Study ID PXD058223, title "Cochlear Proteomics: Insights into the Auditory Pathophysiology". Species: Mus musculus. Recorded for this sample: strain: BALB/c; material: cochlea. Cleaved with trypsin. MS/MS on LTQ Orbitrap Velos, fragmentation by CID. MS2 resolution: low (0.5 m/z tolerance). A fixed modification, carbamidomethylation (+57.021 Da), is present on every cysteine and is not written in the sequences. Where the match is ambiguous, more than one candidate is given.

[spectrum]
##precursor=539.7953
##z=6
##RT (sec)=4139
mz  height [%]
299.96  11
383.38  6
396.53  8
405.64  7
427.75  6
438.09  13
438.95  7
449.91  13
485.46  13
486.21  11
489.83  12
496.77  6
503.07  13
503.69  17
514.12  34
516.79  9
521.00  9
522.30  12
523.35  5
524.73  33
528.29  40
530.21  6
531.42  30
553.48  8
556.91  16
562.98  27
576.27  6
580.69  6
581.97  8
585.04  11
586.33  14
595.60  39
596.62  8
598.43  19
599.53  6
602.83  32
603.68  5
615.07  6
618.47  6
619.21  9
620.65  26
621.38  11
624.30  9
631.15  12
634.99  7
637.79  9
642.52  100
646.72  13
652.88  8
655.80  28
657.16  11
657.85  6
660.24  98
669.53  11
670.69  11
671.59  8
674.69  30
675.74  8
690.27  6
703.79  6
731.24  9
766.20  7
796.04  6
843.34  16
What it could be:
#1 KVADALASAAGHLDDLPGALSALSDLHAHKLR | strong
Modifications: none | Formula: C141H233N43O44 | Precursor mass error: -1.1 ppm | Share of listed intensity explained: 13% | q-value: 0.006 | From protein: Hemoglobin subunit alpha (Hba, P01942) | Residues the ladder does not order: K1-A5, S8-A10, G11-A22, L23-H27, H29-R32
Ions assigned:
y10++: 595.60
b6: 598.43
b5: 485.46
b10++: 449.91
b7: 669.53
b6++: 299.96
y5: 624.30
y4: 553.48
b6 M+1: 599.53